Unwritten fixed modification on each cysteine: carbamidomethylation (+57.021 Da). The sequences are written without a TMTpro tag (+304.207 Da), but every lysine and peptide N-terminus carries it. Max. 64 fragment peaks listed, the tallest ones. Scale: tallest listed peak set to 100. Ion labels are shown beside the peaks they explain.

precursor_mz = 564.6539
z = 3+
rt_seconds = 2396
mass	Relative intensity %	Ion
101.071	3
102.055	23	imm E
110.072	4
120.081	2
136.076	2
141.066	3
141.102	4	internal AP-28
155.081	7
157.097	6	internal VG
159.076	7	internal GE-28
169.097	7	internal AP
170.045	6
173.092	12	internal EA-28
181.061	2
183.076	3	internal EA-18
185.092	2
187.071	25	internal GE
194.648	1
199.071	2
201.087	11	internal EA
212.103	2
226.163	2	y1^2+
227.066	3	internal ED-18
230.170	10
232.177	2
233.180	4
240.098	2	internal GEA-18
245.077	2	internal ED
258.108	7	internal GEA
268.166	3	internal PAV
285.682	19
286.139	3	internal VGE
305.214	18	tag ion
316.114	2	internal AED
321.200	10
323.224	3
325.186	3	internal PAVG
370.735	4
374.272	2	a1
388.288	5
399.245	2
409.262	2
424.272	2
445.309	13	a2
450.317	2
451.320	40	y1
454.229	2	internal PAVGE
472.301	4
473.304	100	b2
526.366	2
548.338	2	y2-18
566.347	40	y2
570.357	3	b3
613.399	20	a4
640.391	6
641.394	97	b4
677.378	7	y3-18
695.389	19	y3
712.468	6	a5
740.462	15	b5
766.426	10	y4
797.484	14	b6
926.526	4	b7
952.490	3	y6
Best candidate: PAPAVGEAEDK
Match probability: 99%
Elemental formula: C62[13C]14H124N14[15N]4O24
Error: +0.7 ppm
Intensity explained: 82%
Source protein: Y-box-binding protein 3 (YBX3, P16989)
Organism: Homo sapiens
Measured neutral mass: 1690.940 Da

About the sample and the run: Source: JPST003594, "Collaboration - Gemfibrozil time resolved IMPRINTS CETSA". The sample comes from Homo sapiens. Protease for the digest: trypsin. For these measurements the instrument was Q Exactive and fragmentation was done by HCD.